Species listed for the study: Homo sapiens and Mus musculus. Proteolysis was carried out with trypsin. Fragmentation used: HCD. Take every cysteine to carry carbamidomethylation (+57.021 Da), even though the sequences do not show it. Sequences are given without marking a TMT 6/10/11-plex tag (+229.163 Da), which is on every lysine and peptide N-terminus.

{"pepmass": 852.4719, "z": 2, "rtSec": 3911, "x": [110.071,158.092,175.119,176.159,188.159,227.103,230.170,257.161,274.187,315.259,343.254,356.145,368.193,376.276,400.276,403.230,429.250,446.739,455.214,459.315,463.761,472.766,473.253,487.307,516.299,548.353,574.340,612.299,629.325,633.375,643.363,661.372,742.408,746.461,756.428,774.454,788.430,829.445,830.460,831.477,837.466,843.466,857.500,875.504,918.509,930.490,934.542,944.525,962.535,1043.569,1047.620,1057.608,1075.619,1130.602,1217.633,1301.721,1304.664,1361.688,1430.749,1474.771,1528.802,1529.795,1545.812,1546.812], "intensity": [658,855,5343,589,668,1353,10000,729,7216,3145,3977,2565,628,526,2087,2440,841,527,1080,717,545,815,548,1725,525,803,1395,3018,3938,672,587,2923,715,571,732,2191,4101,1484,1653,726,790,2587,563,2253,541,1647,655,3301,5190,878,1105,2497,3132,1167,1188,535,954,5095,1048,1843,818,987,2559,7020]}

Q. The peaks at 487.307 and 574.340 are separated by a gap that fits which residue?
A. The residue matching the gap of 87.033 is serine (S), residue mass 87.032.

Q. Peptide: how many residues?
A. Length: 14 residues.

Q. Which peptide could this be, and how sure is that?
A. LGSSSLTSIPEEVR
Posterior probability: 99%

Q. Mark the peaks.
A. 175.119 is y1, 274.187 is y2, 403.230 is y3, 629.325 is y5, 742.408 is y6, 829.445 is y7, 930.490 is y8, 1043.569 is y9, 1130.602 is y10, 1217.633 is y11, 1304.664 is y12, 1361.688 is y13, 343.254 is b1, 400.276 is b2, 487.307 is b3, 574.340 is b4, 661.372 is b5, 774.454 is b6, 875.504 is b7, 962.535 is b8, 1075.619 is b9, 1301.721 is b11, 1430.749 is b12, 158.092 is y1-NH3, 257.161 is y2-NH3, 612.299 is y5-NH3, 643.363 is b5-H2O, 857.500 is b7-H2O, 944.525 is b8-H2O, 1057.608 is b9-H2O, 315.259 is a1, 459.315 is a3, 633.375 is a5, 746.461 is a6, 934.542 is a8, 1047.620 is a9, 843.466 is prec-H2O++, 227.103 is int PE, 356.145 is int PEE, 455.214 is int PEEV, 230.170 is tag ion

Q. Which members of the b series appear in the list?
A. b1, b2, b3, b4, b5, b6, b7, b8, b9, b11 and b12.

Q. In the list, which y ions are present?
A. y1, y2, y3, y5, y6, y7, y8, y9, y10, y11, y12 and y13.

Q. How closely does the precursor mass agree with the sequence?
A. Since the calculated m/z is 852.4725, the error works out to -0.7 ppm.

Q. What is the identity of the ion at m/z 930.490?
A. Peak at m/z 930.490, assigned y8: the last 8 residues (TSIPEEVR), charge 1+.